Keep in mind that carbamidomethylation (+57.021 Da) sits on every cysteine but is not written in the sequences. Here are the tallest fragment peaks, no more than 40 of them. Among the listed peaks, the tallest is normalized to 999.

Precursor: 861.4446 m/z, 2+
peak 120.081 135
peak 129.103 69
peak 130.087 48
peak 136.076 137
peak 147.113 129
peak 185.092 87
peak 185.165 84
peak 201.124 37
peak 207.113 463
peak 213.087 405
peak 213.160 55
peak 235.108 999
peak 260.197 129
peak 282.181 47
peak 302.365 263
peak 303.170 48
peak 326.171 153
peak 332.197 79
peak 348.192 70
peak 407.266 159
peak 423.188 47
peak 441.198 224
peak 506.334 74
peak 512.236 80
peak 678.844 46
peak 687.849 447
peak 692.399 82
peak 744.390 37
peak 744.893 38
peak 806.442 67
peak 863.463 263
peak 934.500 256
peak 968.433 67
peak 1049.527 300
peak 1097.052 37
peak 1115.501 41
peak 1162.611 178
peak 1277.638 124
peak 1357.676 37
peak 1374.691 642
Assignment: AYIPDLDAGNGEVFLK - 99%
Formula: C79H120N18O25
Calculated mass: 1720.8672 Da
Mass error: +4.3 ppm
Matched intensity: 88%
Cleavages seen: 13 of 15
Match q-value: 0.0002
Order not shown by the fragments: A1-Y2, G11-E12
Assigned peaks:
- 120.08: imm. F
- 129.10: y1-18
- 130.09: y1-17
- 136.08: imm. Y
- 147.11: y1
- 185.09: PD-28 internal
- 207.11: a2
- 213.09: PD internal
- 235.11: b2
- 260.20: y2
- 326.17: IPD internal
- 348.19: b3
- 407.27: y3
- 441.20: PDLD internal
- 506.33: y4
- 512.24: PDLDA internal
- 678.84: y13-18^2
- 687.85: y13^2
- 692.40: y6
- 744.39: y14^2
- 744.89: y14^2 M+1
- 806.44: y7
- 863.46: y8
- 934.50: y9
- 1049.53: y10
- 1162.61: y11
- 1277.64: y12
- 1357.68: y13-17
- 1374.69: y13

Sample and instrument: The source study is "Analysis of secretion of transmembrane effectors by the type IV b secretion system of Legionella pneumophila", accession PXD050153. The sample is from Legionella pneumophila. Proteins were cut into peptides with trypsin. Spectra were recorded on Q Exactive using HCD fragmentation.